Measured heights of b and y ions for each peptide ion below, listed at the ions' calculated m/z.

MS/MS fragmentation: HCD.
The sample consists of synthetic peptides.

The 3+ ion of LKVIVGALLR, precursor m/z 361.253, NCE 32
175.1190 50 y1
201.1472 3 y3^2+
242.1863 17 b2
288.2030 49 y2
341.2547 27 b3
401.2871 50 y3
454.3388 14 b4
472.3242 18 y4
529.3456 100 y5
610.4286 2 b6
628.4141 9 y6
681.4658 2 b7
741.4981 4 y7
840.5665 1 y8

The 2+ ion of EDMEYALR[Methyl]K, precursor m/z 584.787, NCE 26
147.1128 7 y1
245.0768 41 b2
317.2296 12 y2
332.7107 6 y5^2+
376.1173 18 b3
397.2320 10 y6^2+
430.3136 21 y3
462.7522 98 y7^2+
501.3507 58 y4
505.1599 14 b4
511.7342 3 b8^2+
520.2657 31 y8^2+
664.4141 100 y5
668.2232 4 b5
739.2603 3 b6
793.4567 54 y6
924.4971 24 y7
1022.4612 8 b8
1039.5240 5 y8

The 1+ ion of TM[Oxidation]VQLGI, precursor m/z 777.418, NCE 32
132.1019 3 y1
189.1234 10 y2
249.0903 100 b2
302.2074 10 y3
348.1588 60 b3
430.2660 7 y4
476.2173 54 b4
529.3344 3 y5
589.3014 18 b5
646.3229 4 b6

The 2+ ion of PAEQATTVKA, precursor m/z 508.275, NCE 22
169.0972 58 b2
218.1499 64 y2
298.1397 37 b3
317.2183 10 y3
418.2660 15 y4
424.2296 7 y8^2+
426.1983 25 b4
463.7507 26 b9^2+
497.2354 23 b5
519.3137 19 y5
590.3508 30 y6
598.2831 21 b6
699.3308 18 b7
718.4094 35 y7
798.3992 55 b8
847.4520 100 y8
918.4891 53 y9

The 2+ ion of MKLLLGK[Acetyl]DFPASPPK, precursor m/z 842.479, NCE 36
147.1128 5 y1
244.1656 40 y2
260.1427 18 b2
341.2183 100 y3
373.2268 29 b3
428.2504 16 y4
486.3109 12 b4
596.3402 27 y6
599.3949 3 b5
743.4086 11 y7
858.4356 5 y8
1028.5411 3 y9
1085.5626 20 y10
1088.6173 3 b9
1198.6466 10 y11
1311.7307 3 y12

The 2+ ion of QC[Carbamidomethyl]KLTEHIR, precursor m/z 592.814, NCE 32
175.1190 38 y1
288.2030 15 y2
289.0965 10 b2
425.2619 22 y3
448.7693 15 y7^2+
528.7845 21 y8^2+
530.2755 8 b4
554.3045 32 y4
655.3522 100 y5
768.4363 81 y6
896.5312 63 y7
1056.5619 7 y8

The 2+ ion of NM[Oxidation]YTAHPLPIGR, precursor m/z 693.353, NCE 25
175.1190 9 y1
232.1404 8 y2
262.0856 23 b2
395.2401 3 y7^2+
425.1489 6 b3
442.2773 35 y4
481.2825 3 y9^2+
526.1966 7 b4
555.3613 4 y5
562.8142 19 y10^2+
636.3319 10 y11^2+
652.4141 100 y6
734.2927 48 b6
789.4730 37 y7
860.5101 24 y8
944.4294 18 b8
961.5578 23 y9
1124.6211 23 y10
1154.5663 3 b10
1211.5878 5 b11

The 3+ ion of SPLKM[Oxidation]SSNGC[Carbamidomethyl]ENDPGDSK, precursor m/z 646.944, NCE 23
147.1128 3 y1
185.0921 6 b2
234.1448 31 y2
252.1266 1 y5^2+
298.1761 6 b3
349.1718 4 y3
366.6616 3 y7^2+
374.1889 1 b7^2+
406.1932 3 y4
426.2711 4 b4
431.2104 11 b8^2+
459.7211 12 b9^2+
503.2460 97 y5
511.1982 14 y9^2+
539.7365 32 b10^2+
573.3065 2 b5
596.7304 14 y11^2+
604.2578 34 b11^2+
618.2729 35 y6
640.2464 4 y12^2+
660.3385 5 b6
661.2792 18 b12^2+
683.7624 2 y13^2+
718.7927 100 b13^2+
732.3159 42 y7
747.3705 8 b7
757.2801 4 y14^2+
795.8298 3 b15^2+
821.3276 14 y15^2+
853.3433 33 b16^2+
861.3585 46 y8
877.8696 16 y16^2+
896.8593 3 b17^2+
918.4349 8 b9
1021.3891 10 y9
1078.4105 13 y10
1192.4535 3 y11

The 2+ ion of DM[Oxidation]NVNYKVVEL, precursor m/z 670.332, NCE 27
132.1019 40 y1
261.1445 50 y2
263.0696 100 b2
360.2129 19 y3
377.1125 81 b3
441.1947 14 b7^2+
459.2813 2 y4
476.1810 64 b4
490.7289 45 b8^2+
540.2631 17 b9^2+
587.3763 26 y5
590.2239 14 b5
604.7844 17 b10^2+
750.4396 21 y6
753.2872 45 b6
864.4825 62 y7
881.3822 17 b7
963.5510 10 y8
980.4506 64 b8
1077.5939 29 y9
1079.5190 62 b9
1208.5616 12 b10

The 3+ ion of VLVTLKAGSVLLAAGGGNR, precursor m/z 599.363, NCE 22
213.1598 17 b2
301.6539 9 y7^2+
312.2282 9 b3
346.1833 9 y3
358.1959 13 y8^2+
403.2048 17 y4
460.2263 100 y5
484.8106 9 b10^2+
531.2634 74 y6
541.3526 39 b11^2+
597.8947 61 b12^2+
602.3005 70 y7
633.4132 48 b13^2+
668.9318 13 b14^2+
715.3846 26 y8
742.9308 13 y16^2+
792.4650 22 y17^2+
869.5455 9 b9
968.6139 22 b10
1081.6980 26 b11
1194.7820 9 b12

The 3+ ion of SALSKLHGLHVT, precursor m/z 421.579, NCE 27
110.0706 11 immonium H
120.0655 16 y1
159.0764 72 b2
219.1339 19 y2
272.1605 7 b3
332.1823 5 y6^2+
356.1928 9 y3
359.1925 2 b4
369.2189 15 b7^2+
388.7243 4 y7^2+
452.7718 15 y8^2+
469.2769 2 y4
487.2875 10 b5
496.2878 75 y9^2+
522.8011 44 b10^2+
526.2984 13 y5
552.8298 100 y10^2+
572.3353 4 b11^2+
588.3484 14 y11^2+
663.3573 11 y6
776.4413 7 y7
904.5363 1 y8
907.5359 3 b9
991.5684 2 y9

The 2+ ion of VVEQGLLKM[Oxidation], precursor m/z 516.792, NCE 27
166.0532 22 y1
199.1441 60 b2
294.1482 30 y2
328.1867 11 b3
353.2018 3 y6^2+
407.2323 24 y3
417.7231 11 y7^2+
456.2453 4 b4
467.2573 9 y8^2+
520.3163 6 y4
577.3378 42 y5
626.3508 6 b6
705.3964 20 y6
739.4349 7 b7
834.4390 100 y7
867.5298 3 b8
933.5074 17 y8

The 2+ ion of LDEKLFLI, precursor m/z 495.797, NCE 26
132.1019 85 y1
229.1183 40 b2
245.1860 32 y2
430.2498 9 b7^2+
486.2558 13 b4
599.3399 16 b5
633.4334 11 y5
746.4083 88 b6
762.4760 58 y6
859.4924 100 b7
877.5029 66 y7

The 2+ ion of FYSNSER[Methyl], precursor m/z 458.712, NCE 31
189.1346 12 y1
311.1390 6 b2
318.1772 1 y2
405.2092 5 y3
519.2521 11 y4
606.2842 100 y5
769.3475 23 y6